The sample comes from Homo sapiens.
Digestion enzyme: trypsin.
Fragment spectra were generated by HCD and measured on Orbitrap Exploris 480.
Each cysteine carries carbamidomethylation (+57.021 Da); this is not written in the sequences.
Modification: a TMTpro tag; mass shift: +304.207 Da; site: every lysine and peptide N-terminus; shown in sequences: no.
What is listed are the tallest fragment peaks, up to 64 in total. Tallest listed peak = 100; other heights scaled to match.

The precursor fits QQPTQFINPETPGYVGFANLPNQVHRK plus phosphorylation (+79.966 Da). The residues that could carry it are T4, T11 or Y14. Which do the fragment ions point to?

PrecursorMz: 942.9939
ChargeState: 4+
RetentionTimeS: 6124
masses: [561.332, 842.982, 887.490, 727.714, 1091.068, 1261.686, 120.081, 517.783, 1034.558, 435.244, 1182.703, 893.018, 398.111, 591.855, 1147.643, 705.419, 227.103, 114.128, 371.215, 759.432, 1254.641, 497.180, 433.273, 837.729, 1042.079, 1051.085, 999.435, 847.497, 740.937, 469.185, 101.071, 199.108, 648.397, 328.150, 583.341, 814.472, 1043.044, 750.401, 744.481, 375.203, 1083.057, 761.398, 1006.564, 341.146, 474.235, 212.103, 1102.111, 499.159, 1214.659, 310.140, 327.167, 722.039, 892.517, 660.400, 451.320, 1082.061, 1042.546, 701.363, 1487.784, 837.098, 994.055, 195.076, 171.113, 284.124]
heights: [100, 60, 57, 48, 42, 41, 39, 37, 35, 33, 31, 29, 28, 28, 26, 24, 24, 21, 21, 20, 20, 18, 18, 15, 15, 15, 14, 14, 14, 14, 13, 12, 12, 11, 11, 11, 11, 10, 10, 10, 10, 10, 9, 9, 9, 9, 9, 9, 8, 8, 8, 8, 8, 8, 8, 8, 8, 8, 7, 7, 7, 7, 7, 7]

Evidence: y16+++ at 727.714, y15++ at 1042.546 and y16++ at 1091.068. Fits Y14. Does not fit T11. y16+++ at 727.714, b5+ at 887.490 and y16++ at 1091.068 will fit Y14 but will not fit T4. With the modification at Y14, the peptide reads QQPTQFINPETPGY[Phospho]VGFANLPNQVHRK.

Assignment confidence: 90%
Lower-ranked matches: QQPTQFINPET[Phospho]PGYVGFANLPNQVHRK [10%]
Ions assigned under the best match: 101.071: imm(Q), 120.081: imm(F), 171.113: internal PT-CO, 199.108: internal PT, 212.103: internal NP, 227.103: internal PE, 310.140: internal PET-H2O, 327.167: internal QPT, 328.150: internal PET, 341.146: internal NPE, 375.203: internal FIN, 398.111: internal PGY[Phospho], 433.273: b1+, 451.320: y1+, 474.235: internal PTQF, 497.180: internal PGY[Phospho]V, 499.159: internal TPGY[Phospho], 561.332: b2+, 583.341: y7-NH3++, 591.855: y7++, 648.397: y8++, 701.363: internal PTQFIN, 705.419: y9++, 727.714: y16+++, 740.937: y10++, 744.481: y3+, 759.432: b4+, 761.398: y17+++, 814.472: y11++, 842.982: y12++, 887.490: b5+, 892.517: y13++, 1006.564: a6+, 1034.558: b6+, 1042.546: y15++, 1043.044: y15++ isotope, 1091.068: y16++, 1147.643: b7+, 1182.703: y7+, 1254.641: y19++, 1261.686: b8+, 1487.784: b10+